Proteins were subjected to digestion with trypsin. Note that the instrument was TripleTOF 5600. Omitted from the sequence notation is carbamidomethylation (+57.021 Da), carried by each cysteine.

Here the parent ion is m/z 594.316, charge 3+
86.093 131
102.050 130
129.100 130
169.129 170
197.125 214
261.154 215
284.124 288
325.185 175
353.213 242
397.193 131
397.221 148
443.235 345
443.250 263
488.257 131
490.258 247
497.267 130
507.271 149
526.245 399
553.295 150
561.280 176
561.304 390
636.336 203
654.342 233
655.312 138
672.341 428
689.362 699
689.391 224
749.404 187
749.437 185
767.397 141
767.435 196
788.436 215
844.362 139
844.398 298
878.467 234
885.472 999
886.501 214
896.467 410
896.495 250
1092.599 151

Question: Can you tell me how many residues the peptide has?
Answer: It contains 16 residues.

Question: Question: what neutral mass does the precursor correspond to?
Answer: 1779.926 Da, which is the difference m/z − 1.00728 multiplied by 3.

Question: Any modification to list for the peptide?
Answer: No, nothing to report.

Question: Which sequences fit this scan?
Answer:
- EKLPGELEPVQATQNK [near certain]

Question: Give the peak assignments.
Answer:
ion	m/z
y8	885.472
y6	689.362
y6-NH3	672.341
b8	896.467
y5	561.304
int(PGE)	284.124
y8++	443.250
y4	490.258
b3-H2O	353.213
b8-H2O	878.467
b6	654.342
y2	261.154
y7	788.436
b6-H2O	636.336
b7	767.435
int(PVQ)	325.185
b10	1092.599
b9-H2O++	488.257
b9++	497.267

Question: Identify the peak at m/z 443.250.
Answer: That's y8++ at m/z 443.250, in other words the last 8 residues (PVQATQNK), charge 2+.

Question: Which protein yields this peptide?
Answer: Eukaryotic translation initiation factor 3 subunit G (EIF3G, O75821), residues 194 to 209.